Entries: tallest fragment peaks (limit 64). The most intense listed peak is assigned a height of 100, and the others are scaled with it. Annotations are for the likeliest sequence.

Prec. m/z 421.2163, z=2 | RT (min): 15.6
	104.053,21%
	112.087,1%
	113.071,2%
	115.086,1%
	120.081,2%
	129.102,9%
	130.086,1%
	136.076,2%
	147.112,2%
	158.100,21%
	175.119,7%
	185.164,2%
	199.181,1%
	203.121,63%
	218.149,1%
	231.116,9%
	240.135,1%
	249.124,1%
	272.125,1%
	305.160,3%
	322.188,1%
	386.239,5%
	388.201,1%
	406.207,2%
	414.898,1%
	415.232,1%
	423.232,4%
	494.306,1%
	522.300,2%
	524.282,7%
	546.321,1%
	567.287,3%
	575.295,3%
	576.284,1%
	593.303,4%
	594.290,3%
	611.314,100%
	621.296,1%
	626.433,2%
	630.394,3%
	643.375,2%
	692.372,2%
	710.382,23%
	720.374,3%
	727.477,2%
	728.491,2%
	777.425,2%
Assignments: 611.314 (y5) | 203.121 (a2) | 710.382 (y6) | 104.053 (immonium M) | 231.116 (b2) | 524.282 (y4) | 175.119 (y1) | 423.232 (y3) | 593.303 (y5-18) | 305.160 (y2-17) | 594.290 (y5-17) | 692.372 (y6-18) | 406.207 (y3-17) | 120.081 (immonium F) | 322.188 (y2) | 112.087 (immonium R-17) | 249.124 (TF internal)
Match: MVSTTFR
Confidence in the match: 0.99
Modified residues: none | Elemental formula: C36H60N10O11S | Calculated monoisotopic mass: 840.4164 Da | Error: +2.0 ppm | Cleavages seen: 6 of 6 | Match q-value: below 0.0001 | Protein match: DEAD-box ATP-dependent RNA helicase RhpA (Amuc_0015, B2UL73) | Residues: 1-7 | Taxon: Akkermansia muciniphila | Neutral mass: 840.418 Da

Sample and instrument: Sampled organism(s): Akkermansia muciniphila ATCC BAA-835. Sample details: strain: MucT (ATCC BAA-835); material: cells; medium: basal medium; treatment: vehicle control; time: 12 h. The peptides result from digestion with trypsin. Setup: Orbitrap Exploris 480, HCD.